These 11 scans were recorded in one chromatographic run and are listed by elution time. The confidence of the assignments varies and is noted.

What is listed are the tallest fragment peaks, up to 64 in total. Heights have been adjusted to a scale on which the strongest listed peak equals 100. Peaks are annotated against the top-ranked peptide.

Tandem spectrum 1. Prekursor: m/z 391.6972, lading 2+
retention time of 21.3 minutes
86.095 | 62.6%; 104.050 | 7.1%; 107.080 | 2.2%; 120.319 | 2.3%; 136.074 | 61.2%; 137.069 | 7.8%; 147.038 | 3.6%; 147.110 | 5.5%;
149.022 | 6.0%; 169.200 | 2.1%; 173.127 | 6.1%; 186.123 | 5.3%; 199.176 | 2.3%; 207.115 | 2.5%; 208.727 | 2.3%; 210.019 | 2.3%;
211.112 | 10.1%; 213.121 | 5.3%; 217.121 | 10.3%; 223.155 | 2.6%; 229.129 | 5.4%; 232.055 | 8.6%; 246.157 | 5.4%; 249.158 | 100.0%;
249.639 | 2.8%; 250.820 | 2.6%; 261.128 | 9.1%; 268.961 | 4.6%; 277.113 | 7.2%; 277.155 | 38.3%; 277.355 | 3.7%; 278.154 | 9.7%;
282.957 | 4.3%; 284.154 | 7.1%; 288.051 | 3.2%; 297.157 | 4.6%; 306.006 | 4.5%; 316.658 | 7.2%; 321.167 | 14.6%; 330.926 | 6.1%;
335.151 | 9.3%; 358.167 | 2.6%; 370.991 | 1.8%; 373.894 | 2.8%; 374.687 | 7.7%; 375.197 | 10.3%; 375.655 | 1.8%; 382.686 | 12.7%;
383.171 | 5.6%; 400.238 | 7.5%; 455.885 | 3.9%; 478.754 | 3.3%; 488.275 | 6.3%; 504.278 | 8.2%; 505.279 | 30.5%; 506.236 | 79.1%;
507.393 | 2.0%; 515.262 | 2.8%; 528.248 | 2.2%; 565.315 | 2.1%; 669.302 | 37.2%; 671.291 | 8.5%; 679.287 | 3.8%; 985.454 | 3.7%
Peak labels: none
Candidate: no peptide assigned

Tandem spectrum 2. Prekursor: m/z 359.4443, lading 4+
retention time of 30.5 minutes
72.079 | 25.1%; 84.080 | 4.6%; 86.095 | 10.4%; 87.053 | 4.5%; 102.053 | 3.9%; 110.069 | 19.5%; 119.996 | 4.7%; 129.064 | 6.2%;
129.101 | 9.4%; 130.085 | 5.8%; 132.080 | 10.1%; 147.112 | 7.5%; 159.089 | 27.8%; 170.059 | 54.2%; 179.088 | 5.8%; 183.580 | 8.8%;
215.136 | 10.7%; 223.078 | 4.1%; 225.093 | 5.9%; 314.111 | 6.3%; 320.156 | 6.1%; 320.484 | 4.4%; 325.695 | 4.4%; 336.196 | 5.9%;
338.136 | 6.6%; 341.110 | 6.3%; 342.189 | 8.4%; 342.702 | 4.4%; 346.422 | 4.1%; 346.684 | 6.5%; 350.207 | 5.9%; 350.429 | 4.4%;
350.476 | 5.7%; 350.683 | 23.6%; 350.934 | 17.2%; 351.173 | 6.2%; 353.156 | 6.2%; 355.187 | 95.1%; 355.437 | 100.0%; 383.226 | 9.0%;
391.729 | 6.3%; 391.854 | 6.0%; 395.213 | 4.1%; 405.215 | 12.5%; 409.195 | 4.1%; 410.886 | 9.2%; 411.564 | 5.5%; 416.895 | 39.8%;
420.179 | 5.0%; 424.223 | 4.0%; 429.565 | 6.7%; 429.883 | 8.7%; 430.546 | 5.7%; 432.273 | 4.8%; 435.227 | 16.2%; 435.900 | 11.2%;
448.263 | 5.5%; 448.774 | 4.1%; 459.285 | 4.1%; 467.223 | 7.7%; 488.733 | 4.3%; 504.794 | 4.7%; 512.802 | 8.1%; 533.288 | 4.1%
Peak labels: none
Candidate: no confident match

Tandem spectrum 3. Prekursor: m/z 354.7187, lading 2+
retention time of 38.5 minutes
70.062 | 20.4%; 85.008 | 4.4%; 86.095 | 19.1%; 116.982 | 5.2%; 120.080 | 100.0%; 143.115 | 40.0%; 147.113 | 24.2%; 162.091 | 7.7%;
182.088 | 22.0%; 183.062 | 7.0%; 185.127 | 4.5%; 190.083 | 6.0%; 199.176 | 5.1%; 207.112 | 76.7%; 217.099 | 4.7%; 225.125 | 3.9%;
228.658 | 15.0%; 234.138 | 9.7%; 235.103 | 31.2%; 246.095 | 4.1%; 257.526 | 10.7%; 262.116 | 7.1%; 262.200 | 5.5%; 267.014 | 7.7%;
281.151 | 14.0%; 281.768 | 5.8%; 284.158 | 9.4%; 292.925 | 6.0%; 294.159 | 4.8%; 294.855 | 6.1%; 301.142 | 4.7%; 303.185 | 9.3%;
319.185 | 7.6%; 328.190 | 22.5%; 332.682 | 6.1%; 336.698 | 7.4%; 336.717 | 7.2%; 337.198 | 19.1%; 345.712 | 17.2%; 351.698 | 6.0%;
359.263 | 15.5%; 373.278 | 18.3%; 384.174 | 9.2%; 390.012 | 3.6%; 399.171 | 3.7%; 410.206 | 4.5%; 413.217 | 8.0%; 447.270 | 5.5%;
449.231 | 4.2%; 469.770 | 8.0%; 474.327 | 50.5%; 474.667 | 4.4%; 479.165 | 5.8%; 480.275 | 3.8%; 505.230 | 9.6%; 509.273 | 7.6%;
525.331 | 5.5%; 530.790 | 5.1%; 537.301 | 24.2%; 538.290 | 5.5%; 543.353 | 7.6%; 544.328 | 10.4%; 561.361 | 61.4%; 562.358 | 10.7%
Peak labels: none
Candidate: no reliable match

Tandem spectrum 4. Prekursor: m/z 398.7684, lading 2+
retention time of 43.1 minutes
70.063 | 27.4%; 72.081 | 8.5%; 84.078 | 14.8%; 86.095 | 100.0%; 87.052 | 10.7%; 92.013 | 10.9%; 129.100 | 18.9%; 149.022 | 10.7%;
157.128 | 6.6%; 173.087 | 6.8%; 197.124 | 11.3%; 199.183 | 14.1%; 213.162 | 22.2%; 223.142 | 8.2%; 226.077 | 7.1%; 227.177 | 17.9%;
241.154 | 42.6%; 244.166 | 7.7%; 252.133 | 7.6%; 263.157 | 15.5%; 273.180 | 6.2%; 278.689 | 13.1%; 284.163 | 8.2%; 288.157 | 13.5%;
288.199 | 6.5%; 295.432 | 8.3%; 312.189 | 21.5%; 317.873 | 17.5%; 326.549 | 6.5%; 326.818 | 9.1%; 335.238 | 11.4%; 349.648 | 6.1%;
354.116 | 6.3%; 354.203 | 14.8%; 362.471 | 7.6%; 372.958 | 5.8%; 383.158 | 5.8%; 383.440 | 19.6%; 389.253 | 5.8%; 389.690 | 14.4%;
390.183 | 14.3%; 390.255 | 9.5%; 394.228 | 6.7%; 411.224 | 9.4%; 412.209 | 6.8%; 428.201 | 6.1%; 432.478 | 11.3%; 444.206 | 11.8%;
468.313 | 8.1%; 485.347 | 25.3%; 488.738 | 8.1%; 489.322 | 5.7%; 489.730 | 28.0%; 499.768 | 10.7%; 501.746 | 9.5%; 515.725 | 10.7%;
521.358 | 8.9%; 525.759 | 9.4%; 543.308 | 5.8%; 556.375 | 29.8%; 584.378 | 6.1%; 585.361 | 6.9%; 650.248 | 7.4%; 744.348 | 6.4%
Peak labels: none
Candidate: no reliable match

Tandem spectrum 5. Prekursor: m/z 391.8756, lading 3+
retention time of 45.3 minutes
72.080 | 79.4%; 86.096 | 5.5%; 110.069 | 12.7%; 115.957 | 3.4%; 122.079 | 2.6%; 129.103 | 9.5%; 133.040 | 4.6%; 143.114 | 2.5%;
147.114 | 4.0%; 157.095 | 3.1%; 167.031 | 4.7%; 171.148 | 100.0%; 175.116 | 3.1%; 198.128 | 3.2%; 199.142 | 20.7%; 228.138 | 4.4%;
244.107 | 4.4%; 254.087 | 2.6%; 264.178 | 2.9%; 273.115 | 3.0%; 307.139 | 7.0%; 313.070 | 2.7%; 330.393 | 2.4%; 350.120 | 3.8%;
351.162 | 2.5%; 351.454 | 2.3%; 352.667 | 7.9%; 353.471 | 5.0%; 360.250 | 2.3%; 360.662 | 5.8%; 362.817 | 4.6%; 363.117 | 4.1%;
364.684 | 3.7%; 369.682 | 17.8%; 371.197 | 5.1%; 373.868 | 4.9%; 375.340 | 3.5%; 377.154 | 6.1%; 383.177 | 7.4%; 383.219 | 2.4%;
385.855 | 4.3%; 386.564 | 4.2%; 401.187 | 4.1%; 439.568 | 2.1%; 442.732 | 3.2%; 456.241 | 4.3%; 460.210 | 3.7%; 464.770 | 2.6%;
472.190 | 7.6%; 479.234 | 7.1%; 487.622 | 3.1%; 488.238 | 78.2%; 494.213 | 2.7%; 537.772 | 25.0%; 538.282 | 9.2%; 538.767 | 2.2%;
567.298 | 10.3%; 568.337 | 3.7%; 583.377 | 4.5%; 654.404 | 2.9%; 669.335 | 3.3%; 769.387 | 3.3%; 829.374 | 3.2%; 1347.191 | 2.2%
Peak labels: none
Candidate: none found

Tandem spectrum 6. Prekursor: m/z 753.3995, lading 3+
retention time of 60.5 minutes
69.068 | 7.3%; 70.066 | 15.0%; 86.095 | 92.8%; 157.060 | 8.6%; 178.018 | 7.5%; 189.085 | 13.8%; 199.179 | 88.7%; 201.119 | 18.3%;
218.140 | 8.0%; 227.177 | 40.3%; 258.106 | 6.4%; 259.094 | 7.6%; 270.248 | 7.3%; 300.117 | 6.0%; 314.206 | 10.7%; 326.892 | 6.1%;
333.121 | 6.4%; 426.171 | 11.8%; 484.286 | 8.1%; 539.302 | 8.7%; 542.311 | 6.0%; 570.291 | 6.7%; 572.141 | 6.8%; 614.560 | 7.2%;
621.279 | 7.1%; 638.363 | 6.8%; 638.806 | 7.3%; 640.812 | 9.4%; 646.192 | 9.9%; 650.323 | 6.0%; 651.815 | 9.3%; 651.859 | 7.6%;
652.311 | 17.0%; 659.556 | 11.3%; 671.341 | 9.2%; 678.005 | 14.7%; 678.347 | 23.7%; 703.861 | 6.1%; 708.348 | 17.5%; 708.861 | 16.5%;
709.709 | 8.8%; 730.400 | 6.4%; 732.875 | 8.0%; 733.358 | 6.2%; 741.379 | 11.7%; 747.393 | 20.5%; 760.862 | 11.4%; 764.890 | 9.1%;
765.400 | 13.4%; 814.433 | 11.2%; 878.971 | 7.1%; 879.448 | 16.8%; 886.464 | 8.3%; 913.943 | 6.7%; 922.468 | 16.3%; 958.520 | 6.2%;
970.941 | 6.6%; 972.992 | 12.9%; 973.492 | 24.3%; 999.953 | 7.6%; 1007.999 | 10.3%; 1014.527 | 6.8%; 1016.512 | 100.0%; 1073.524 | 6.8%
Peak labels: none
Candidate: unknown

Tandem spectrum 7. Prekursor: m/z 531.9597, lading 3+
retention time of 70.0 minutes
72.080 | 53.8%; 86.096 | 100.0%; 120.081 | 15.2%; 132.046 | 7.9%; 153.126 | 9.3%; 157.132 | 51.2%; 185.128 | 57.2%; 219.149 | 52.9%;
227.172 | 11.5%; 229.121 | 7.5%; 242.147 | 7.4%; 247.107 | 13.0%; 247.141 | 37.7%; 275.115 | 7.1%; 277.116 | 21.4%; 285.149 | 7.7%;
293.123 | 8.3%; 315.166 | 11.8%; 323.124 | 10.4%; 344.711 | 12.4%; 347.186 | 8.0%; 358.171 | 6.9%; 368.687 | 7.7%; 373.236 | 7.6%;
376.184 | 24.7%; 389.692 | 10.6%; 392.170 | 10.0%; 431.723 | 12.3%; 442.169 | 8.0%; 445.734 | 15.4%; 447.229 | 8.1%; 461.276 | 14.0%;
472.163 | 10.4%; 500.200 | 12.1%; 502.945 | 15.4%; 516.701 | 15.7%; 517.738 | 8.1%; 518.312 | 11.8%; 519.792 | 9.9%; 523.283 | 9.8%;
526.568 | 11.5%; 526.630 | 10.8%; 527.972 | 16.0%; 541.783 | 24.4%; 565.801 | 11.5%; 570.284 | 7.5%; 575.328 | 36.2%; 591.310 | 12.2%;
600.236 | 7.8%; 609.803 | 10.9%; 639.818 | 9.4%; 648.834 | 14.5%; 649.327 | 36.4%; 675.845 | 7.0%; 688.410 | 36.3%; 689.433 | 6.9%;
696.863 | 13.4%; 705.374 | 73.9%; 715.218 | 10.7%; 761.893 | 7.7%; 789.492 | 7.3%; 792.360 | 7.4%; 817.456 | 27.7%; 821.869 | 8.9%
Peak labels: none
Candidate: unidentified
Several fragments fit a peptide of similar m/z: VFEIGPVFR [z=2] - b3 376.18, y4 518.31, y5 575.33, y6 688.41, y7 817.46

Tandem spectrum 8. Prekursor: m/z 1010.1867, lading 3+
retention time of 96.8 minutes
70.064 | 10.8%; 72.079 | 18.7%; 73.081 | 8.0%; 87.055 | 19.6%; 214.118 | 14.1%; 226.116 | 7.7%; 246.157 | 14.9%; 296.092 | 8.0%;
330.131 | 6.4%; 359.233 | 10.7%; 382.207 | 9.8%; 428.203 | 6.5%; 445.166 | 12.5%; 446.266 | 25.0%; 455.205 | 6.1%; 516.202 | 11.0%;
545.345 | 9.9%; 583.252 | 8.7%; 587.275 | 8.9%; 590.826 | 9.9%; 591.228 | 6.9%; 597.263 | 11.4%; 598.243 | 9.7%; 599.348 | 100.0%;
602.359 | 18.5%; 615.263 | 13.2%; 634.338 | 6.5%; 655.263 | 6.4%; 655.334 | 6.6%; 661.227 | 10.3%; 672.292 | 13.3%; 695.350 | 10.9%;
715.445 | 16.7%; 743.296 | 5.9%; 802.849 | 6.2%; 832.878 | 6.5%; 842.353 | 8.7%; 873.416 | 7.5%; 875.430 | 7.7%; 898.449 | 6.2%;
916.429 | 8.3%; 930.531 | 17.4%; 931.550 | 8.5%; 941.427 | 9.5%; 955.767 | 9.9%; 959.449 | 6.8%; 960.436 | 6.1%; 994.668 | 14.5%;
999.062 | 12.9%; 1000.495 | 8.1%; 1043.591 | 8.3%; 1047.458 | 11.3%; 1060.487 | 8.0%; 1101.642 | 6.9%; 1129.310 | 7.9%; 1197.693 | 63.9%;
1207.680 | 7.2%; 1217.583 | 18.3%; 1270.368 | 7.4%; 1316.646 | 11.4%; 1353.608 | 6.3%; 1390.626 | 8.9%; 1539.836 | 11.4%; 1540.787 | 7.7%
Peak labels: none
Candidate: unassigned

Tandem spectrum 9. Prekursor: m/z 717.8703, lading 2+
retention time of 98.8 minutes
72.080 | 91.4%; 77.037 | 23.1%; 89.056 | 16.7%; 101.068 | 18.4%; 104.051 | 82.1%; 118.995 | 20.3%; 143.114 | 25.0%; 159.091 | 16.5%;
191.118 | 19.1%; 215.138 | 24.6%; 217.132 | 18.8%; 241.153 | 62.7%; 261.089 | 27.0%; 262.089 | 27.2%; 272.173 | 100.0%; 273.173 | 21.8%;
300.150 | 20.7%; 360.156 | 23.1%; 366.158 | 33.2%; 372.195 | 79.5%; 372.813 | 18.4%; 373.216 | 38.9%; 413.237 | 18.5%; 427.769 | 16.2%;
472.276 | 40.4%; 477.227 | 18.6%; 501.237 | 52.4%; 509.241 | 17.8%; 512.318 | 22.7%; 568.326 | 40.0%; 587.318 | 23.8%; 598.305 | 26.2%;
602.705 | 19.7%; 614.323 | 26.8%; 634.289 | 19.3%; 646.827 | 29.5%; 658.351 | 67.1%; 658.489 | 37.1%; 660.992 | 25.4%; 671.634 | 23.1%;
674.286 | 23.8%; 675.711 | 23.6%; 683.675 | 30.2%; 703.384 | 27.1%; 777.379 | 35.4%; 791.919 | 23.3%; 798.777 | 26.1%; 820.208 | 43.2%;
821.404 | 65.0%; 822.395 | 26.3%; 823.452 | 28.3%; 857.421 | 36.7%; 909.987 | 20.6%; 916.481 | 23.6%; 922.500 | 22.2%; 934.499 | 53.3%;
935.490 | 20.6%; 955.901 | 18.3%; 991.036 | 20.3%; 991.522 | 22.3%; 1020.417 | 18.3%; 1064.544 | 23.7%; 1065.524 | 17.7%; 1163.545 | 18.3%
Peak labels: none
Candidate: none found

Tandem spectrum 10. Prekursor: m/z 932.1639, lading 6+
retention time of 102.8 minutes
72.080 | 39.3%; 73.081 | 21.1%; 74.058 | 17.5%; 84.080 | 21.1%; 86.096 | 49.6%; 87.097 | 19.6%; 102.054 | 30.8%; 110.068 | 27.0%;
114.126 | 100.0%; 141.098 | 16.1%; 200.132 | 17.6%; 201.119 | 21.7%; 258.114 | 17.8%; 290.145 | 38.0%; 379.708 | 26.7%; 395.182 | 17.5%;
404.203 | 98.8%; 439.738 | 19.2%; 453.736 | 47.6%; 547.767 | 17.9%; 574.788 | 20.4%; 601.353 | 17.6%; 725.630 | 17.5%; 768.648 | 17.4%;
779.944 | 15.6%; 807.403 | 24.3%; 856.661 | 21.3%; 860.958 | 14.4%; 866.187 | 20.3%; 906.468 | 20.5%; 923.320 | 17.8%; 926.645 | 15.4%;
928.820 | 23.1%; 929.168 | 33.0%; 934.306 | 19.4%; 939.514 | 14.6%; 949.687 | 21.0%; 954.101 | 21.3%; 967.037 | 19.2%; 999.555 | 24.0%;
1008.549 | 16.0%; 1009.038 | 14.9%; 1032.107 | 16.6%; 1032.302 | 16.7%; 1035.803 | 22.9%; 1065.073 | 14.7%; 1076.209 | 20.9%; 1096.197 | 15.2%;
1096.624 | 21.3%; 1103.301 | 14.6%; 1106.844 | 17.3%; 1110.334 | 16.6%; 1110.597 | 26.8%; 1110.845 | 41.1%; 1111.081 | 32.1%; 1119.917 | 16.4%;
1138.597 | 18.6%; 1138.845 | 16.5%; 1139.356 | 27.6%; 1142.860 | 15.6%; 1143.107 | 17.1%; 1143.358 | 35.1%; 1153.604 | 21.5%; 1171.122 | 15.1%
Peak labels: none
Candidate: no peptide assigned

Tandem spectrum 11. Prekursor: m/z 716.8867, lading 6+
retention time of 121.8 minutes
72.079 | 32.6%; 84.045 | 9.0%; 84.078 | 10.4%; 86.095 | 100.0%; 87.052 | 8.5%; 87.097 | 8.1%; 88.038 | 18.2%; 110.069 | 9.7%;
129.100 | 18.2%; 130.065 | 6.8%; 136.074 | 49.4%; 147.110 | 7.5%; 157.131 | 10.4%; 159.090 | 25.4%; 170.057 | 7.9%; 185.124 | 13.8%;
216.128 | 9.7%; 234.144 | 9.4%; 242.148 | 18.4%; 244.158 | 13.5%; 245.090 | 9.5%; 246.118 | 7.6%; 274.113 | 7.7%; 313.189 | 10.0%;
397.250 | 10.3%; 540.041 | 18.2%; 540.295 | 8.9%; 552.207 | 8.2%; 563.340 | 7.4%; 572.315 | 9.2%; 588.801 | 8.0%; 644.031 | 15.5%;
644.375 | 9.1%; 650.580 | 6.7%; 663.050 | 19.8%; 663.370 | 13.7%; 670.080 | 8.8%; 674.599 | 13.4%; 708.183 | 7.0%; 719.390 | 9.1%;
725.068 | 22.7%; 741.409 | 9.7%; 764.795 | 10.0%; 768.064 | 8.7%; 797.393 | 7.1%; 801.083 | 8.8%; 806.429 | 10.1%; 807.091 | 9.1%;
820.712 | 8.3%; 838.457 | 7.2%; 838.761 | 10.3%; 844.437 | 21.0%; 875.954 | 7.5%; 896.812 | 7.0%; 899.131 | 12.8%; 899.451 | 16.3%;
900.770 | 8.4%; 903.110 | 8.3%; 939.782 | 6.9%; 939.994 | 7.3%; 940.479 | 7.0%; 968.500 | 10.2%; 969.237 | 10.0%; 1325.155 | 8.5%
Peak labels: none
Candidate: not identified

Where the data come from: Taxonomy: Morus alba. Sample conditions: material: suspension culture cells; extract: total protein, phenol extraction, tryptic digest; time: 72 h. Proteolysis: trypsin. Instrument and fragmentation method: 6550 iFunnel Q-TOF LC/MS, CID.